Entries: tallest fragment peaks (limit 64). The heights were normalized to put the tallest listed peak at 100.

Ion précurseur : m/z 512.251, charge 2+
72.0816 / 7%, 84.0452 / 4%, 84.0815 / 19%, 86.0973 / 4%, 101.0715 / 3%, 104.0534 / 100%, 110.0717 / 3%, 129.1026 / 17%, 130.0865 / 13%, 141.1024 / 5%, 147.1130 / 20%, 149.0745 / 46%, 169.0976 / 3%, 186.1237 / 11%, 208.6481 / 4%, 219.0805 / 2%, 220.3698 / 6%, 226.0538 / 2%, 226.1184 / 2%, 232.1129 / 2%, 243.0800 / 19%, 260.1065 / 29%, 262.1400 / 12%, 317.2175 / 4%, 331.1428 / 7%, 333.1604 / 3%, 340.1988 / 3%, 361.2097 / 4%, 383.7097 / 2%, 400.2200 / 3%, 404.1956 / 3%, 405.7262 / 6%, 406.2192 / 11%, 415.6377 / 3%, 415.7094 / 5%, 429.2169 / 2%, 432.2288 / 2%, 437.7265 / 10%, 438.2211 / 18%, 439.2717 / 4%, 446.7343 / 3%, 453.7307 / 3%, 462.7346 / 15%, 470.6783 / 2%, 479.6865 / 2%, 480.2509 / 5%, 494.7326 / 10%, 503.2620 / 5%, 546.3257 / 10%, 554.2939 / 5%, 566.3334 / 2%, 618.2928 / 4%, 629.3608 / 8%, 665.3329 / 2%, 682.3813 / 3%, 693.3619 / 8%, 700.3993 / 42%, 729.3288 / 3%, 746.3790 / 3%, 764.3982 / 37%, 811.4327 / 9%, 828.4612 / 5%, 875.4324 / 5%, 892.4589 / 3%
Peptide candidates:
  MQAM[Oxidation]K[Carbamidomethyl]VDK (0.90)
Mods: oxidation on M4 and carbamidomethylation on K5
Elemental formula: C41H74N12O14S2
Calculated mass: 1022.4889 Da
Cleavages seen: 7 of 7
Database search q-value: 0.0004
Neutral mass: 1022.487 Da
Interpreted peaks: 72.0816 (immonium V); 84.0452 (immonium Q-NH3); 84.0815 (immonium K-NH3); 101.0715 (immonium Q); 104.0534 (immonium M); 129.1026 (y1-H2O+); 130.0865 (y1-NH3+); 147.1130 (y1+); 219.0805 (AM[Oxidation] internal); 232.1129 (a2+); 243.0800 (b2-NH3+); 260.1065 (b2+); 262.1400 (y2+); 331.1428 (b3+); 333.1604 (M[Oxidation]K[Carbamidomethyl] internal); 361.2097 (y3+); 400.2200 (K[Carbamidomethyl]VD internal); 404.1956 (AM[Oxidation]K[Carbamidomethyl] internal); 432.2288 (M[Oxidation]K[Carbamidomethyl]V internal); 437.7265 (y7-H2O++); 438.2211 (y7-NH3++); 446.7343 (y7++); 480.2509 (prec-CH4SO++); 503.2620 (AM[Oxidation]K[Carbamidomethyl]V internal); 546.3257 (y4+); 629.3608 (y5-CH4SO+); 693.3619 (y5+); 700.3993 (y6-CH4SO+); 764.3982 (y6+); 828.4612 (y7-CH4SO+); 875.4324 (y7-NH3+); 892.4589 (y7+)

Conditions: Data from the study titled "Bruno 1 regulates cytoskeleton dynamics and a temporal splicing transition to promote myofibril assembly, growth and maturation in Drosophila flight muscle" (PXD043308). The specimen is from Drosophila melanogaster. Conditions of this sample: material: flight muscle. Cleaved with trypsin. MS2 spectra: HCD, acquired on Q Exactive HF.